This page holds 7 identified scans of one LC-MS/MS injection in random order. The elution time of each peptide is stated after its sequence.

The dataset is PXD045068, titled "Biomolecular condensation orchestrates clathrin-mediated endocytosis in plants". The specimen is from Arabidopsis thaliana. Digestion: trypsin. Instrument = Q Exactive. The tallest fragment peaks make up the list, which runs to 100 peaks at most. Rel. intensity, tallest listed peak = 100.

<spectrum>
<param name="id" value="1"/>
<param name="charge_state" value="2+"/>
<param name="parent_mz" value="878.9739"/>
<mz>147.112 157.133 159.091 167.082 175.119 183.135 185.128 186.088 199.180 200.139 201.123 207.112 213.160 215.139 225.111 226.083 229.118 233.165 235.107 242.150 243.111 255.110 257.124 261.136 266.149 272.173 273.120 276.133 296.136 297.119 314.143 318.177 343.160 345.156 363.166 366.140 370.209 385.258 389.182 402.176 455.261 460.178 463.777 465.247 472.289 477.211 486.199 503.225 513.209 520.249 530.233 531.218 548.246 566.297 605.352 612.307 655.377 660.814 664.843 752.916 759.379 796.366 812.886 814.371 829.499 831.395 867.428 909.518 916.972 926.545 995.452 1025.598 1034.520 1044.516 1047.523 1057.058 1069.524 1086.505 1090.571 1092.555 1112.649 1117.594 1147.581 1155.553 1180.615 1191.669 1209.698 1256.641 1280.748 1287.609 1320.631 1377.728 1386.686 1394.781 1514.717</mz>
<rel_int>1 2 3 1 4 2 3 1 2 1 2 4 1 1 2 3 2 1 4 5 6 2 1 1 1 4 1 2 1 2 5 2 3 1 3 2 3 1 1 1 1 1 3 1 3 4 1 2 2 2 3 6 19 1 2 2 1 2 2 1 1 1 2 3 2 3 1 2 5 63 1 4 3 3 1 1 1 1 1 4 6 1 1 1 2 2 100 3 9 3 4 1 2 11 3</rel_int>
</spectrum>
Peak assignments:
ion	m/z
y1 +R	175.119
y2 +P	272.173
y3 +L	385.258
y4 +S	472.289
y7 +PFL	829.499
y8 +P	926.545
y8++	463.777
y9 +V	1025.598
y10 +S	1112.649
y11 +P	1209.698
y11++	605.352
y12 +A	1280.748
y13 +N	1394.781
b2 +SF	235.107
b3 +Q	363.166
b4 +N	477.211
b5 +A	548.246
b8 +PSV	831.395
y4-NH3	455.261
y8-NH3	909.518
y11-H2O	1191.669
y13-NH3	1377.728
y14-H2O++	752.916
b3-H2O	345.156
b4-NH3	460.178
b5-H2O	530.233
b5-NH3	531.218
b8-NH3	814.371
b11-NH3	1155.553
a2	207.112
a5	520.249
internal NA	186.088
internal LS	201.123
internal QN	243.111
internal FQ	276.133
internal PPFLSL	655.377
Peptide call: SFQNAPSVPPFLSLPR (99%)
Eluted at 43.0 min

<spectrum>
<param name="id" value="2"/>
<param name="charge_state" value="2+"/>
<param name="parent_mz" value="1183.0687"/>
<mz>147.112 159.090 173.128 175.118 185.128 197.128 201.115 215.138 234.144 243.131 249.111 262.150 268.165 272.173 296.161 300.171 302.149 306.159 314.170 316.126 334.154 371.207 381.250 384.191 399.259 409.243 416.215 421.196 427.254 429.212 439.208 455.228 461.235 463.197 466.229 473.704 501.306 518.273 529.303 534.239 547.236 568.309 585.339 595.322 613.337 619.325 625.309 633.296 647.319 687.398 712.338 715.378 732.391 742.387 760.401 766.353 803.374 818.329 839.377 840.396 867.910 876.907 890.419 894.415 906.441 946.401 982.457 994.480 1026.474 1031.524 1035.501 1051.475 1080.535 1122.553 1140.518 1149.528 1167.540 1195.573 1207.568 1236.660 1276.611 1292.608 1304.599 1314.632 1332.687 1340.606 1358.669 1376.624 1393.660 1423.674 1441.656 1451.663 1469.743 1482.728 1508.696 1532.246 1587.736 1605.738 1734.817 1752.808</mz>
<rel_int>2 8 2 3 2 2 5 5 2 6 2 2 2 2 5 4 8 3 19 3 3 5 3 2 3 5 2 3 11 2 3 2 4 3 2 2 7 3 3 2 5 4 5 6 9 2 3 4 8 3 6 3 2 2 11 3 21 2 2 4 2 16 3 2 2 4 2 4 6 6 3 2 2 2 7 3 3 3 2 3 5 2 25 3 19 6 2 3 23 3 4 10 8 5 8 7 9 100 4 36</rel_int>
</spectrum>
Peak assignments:
ion	m/z
y2 +PW	302.149
y3 +H	439.208
y5 +SV	625.309
y6 +S	712.338
y7 +Q	840.396
y8 +W	1026.474
y9 +N	1140.518
y12 +GPV	1393.660
y13 +D	1508.696
y14 +P	1605.738
y14++	803.374
y15 +F	1752.808
y15++	876.907
b2 +EI	243.131
b3 +A	314.170
b4 +L	427.254
b5 +W	613.337
b6 +F	760.401
y3-H2O	421.196
y12-NH3	1376.624
y14-H2O	1587.736
y15-H2O++	867.910
b3-H2O	296.161
b4-H2O	409.243
b5-H2O	595.322
b6-H2O	742.387
a2	215.138
a4	399.259
a5	585.339
internal IA	185.128
internal PV	197.128
internal LW-CO	272.173
internal LW	300.171
internal WF-CO	306.159
internal WF	334.154
internal ALW	371.207
internal PDGPV	466.229
internal ALWF	518.273
imm. W	159.090
Peptide call: EIALWFPDGPVNWQSSVHPW (99%)
Eluted at 48.1 min

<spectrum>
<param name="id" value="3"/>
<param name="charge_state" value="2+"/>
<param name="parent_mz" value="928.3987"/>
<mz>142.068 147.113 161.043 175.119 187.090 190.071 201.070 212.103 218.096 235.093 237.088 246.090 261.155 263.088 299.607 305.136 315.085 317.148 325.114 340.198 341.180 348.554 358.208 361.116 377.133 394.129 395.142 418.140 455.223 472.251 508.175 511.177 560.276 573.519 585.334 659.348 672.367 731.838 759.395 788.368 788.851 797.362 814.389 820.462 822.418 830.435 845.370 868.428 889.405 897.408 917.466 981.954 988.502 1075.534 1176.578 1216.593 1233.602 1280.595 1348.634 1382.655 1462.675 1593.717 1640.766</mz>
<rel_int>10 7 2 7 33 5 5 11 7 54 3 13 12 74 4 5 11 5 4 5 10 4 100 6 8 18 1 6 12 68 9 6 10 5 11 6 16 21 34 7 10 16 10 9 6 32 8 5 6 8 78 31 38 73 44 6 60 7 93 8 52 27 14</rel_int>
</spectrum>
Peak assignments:
ion	m/z
y1 +K	147.113
y2 +N	261.155
y3 +P	358.208
y4 +N	472.251
y5 +I	585.334
y6 +S	672.367
y7 +S	759.395
y8 +A	830.435
y9 +S	917.466
y10 +A	988.502
y11 +S	1075.534
y12 +T	1176.578
y13 +G	1233.602
y14 +N(+0.98)	1348.634
y15 +N	1462.675
y15++	731.838
y16 +M	1593.717
y16++	797.362
b2 +MM	263.088
b3 +M	394.129
b4 +N	508.175
y3-H2O	340.198
y3-NH3	341.180
y4-NH3	455.223
y16-NH3++	788.851
a2	235.093
internal NP	212.103
internal MN-CO	218.096
internal MN	246.090
internal GTSA	317.148
internal MNN(+0.98)	361.116
internal MMN	377.133
internal MNN(+0.98)G	418.140
Peptide call: MMMNN(+0.98)GTSASASSINPNK (99%)
Eluted at 26.1 min

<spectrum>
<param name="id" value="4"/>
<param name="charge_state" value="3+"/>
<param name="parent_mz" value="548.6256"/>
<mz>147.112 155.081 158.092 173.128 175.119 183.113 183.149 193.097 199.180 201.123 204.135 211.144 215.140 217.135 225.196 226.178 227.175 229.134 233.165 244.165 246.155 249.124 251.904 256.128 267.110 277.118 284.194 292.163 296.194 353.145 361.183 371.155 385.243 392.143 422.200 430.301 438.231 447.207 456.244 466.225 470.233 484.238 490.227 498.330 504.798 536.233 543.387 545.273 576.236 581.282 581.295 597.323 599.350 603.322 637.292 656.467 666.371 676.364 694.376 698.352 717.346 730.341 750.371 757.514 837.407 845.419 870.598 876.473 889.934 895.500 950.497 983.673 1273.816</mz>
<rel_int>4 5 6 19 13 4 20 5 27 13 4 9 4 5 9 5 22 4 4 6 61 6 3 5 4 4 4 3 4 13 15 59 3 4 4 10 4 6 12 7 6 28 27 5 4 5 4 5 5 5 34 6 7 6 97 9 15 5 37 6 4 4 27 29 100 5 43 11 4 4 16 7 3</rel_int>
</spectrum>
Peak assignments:
ion	m/z
y1 +R	175.119
y2 +A	246.155
y3 +D	361.183
y4 +E	490.227
y5 +F	637.292
y6 +L	750.371
y7 +S	837.407
y8 +I	950.497
b2 +PL	211.144
b6	581.295
b7 +I	694.376
y1-NH3	158.092
b7-H2O	676.364
b9-H2O	876.473
a2	183.149
internal PG	155.081
internal IS-CO	173.128
internal IS-H2O	183.113
internal II-CO	199.180
internal IS	201.123
internal II	227.175
internal FE-CO	249.124
internal PGT	256.128
internal FE	277.118
internal PGTD	371.155
internal FED	392.143
internal PGTDI	484.238
internal PGTDII	597.323
Peptide call: PLPGTDIISLFEDAR (99%)
Eluted at 47.7 min

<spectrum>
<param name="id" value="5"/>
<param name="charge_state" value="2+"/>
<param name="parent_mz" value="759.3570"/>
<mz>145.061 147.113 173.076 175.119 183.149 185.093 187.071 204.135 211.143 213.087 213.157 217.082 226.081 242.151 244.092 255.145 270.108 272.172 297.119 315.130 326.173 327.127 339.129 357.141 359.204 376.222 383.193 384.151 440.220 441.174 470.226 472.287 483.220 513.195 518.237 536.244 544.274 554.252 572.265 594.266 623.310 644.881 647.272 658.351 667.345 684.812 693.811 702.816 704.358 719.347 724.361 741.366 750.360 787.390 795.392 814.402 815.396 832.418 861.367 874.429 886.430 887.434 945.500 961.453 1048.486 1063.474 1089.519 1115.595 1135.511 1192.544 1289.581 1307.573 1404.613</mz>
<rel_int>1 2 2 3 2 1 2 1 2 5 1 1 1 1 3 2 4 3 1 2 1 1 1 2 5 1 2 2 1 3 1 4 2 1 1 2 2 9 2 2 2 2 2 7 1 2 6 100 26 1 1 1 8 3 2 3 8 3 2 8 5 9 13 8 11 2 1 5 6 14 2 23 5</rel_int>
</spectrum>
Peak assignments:
ion	m/z
y1 +R	175.119
y2 +P	272.172
y3 +S	359.204
y4 +I	472.287
y6 +GE	658.351
y7 +E	787.390
y8 +S	874.429
y9 +S	961.453
y10 +S	1048.486
y11 +S	1135.511
y12 +G	1192.544
y13 +N(+0.98)	1307.573
y14 +P	1404.613
y14++	702.816
b2 +IP	211.143
b3 +N(+0.98)	326.173
b4 +G	383.193
b5 +S	470.226
y2-NH3	255.145
y14-H2O++	693.811
a2	183.149
p-H2O++	750.360
internal GS	145.061
internal SP	185.093
internal EG	187.071
internal PN(+0.98)	213.087
internal SE	217.082
internal PN(+0.98)G	270.108
internal PN(+0.98)GS	357.141
Peptide call: IPN(+0.98)GSSSSEGEISPR (99%)
Eluted at 24.0 min

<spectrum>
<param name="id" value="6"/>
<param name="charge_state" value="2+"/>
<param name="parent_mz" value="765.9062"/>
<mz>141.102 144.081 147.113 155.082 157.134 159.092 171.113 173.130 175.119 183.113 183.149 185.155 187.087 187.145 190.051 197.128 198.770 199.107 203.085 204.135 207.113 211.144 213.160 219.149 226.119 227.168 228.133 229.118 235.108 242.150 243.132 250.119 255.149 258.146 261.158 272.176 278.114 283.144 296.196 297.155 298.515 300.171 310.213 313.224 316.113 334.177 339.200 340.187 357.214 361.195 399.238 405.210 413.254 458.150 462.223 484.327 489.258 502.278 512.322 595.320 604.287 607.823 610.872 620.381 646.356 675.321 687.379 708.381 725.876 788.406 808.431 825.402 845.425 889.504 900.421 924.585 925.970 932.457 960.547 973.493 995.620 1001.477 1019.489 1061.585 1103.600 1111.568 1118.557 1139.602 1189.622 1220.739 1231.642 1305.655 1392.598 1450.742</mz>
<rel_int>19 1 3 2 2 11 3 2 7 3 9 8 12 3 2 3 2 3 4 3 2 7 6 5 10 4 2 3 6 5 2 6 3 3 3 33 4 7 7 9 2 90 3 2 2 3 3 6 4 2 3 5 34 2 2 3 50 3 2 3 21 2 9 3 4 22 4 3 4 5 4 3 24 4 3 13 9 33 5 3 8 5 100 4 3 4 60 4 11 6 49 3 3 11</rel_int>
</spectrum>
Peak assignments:
ion	m/z
y1 +R	175.119
y2 +W	361.195
y4 +GA	489.258
y5 +N(+0.98)	604.287
y6 +A	675.321
y7 +L	788.406
y8 +G	845.425
y9 +S	932.457
y10 +S	1019.489
y11 +V	1118.557
y12 +L	1231.642
b2 +LW	300.171
b3 +L	413.254
b4 +V	512.322
y10-H2O	1001.477
a2	272.176
a4	484.327
internal GL	171.113
internal LV	213.160
internal GLA	242.150
internal SGL	258.146
internal WLV	399.238
imm. W	159.092
Peptide call: LWLVSSGLAN(+0.98)GAWR (99%)
Eluted at 42.1 min

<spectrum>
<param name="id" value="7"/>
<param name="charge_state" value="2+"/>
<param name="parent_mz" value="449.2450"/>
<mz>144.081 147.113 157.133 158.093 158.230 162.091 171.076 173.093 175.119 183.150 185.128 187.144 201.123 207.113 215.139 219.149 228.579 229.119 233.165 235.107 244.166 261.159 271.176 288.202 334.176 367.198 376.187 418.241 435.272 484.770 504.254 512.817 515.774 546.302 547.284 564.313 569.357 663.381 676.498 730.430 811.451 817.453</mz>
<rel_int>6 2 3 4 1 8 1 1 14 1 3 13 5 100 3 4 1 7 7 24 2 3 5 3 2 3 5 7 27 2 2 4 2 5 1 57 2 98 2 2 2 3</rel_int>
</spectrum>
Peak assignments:
ion	m/z
y1 +R	175.119
y2 +L	288.202
y3 +F	435.272
y4 +E	564.313
y5 +V	663.381
b2 +SF	235.107
b3 +V	334.176
y1-NH3	158.093
y2-NH3	271.176
y3-NH3	418.241
y4-H2O	546.302
y4-NH3	547.284
a2	207.113
internal VE-CO	201.123
internal VE	229.119
internal FL-CO	233.165
internal FL	261.159
internal FVE	376.187
Peptide call: SFVEFLR (99%)
Eluted at 35.1 min